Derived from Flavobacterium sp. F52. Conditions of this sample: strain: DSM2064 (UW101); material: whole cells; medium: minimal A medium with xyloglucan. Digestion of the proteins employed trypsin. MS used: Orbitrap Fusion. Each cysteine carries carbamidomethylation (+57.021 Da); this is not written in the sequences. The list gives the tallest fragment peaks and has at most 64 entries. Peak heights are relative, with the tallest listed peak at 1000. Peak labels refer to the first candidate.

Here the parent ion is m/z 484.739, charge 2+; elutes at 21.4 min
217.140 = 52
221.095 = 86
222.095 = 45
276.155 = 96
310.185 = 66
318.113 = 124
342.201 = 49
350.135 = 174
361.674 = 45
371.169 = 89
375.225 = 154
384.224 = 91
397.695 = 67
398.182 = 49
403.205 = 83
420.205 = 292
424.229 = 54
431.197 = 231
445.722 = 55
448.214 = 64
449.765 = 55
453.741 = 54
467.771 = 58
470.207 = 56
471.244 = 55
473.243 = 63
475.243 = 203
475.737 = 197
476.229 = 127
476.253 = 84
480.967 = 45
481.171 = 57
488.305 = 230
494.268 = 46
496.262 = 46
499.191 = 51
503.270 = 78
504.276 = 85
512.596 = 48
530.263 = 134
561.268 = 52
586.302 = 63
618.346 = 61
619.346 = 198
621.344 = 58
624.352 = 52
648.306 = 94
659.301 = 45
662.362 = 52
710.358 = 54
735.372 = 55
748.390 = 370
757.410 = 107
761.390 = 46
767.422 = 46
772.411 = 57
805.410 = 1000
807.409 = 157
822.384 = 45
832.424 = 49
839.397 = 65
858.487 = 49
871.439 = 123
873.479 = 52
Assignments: 276.155 (y2 +EK), 375.225 (y3 +V), 488.305 (y4 +L), 619.346 (y5 +M), 748.390 (y6 +E), 805.410 (y7 +G), 403.205 (y7 2+), 221.095 (b2 +YG), 350.135 (b3 +E), 481.171 (b4 +M), 822.384 (b7 +LVE), 475.737 (precursor-H2O 2+), 476.229 (precursor-NH3 2+), 318.113 (int GEM), 342.201 (int LVE), 431.197 (int GEML), 473.243 (int EMLV)
Ranked matches:
1. YGEMLVEK: 99%
Mods: none | Calculated monoisotopic mass: 967.4685 Da | Intensity explained: 49% | Backbone bonds with an ion: 7 of 7 | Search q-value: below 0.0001 | Measured neutral mass: 967.463 Da